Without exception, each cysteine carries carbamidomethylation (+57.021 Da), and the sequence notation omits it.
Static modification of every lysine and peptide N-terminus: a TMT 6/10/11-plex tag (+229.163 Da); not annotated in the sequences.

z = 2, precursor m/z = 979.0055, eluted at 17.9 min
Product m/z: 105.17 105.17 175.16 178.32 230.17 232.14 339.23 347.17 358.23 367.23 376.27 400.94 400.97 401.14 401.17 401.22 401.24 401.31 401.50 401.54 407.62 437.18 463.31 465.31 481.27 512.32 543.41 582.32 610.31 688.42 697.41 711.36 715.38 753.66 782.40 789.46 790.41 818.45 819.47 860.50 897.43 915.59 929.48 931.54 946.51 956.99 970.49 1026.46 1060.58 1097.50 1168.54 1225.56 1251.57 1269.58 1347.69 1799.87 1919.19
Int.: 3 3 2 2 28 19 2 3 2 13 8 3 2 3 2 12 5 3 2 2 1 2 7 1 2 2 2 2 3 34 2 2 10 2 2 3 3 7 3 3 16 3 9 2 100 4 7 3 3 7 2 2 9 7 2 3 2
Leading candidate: HNETADEAATPQSK (confidence 0.99)
Modified residues: only the fixed ones
Chemical formula: C76[13C]8H135N21[15N]2O30
Precursor mass error: +0.5 ppm
Explained intensity: 43%
Bonds covered: 12 of 13
Protein match: Nucleolar and coiled-body phosphoprotein 1 (Nolc1, P41777)
Location: 593-606
Residues the ladder does not order: P11-Q12
Peak assignments: {"tag ion": 230.17, "a(1)": 339.23, "b(1)": 367.23, "y(1)": 376.27, "y(2)": 463.31, "b(2)": 481.27, "a(3)": 582.32, "b(3)": 610.31, "y(4)": 688.42, "b(4)": 711.36, "b(5)": 782.40, "y(5)": 789.46, "y(6)": 860.50, "b(6)": 897.43, "y(7)": 931.54, "precursor-17^2": 970.49, "b(7)": 1026.46, "y(8)": 1060.58, "b(8)": 1097.50, "b(9)": 1168.54, "b(10)-18": 1251.57, "b(10)": 1269.58, "y(11)": 1347.69}

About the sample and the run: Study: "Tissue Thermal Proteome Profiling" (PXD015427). Species sampled: Rattus norvegicus. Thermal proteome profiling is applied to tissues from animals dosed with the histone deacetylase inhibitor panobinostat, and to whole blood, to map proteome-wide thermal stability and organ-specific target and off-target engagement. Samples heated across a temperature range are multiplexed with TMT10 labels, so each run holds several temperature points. Proteins were digested with trypsin. The fragmentation method was HCD, and the measurements were made on Q Exactive.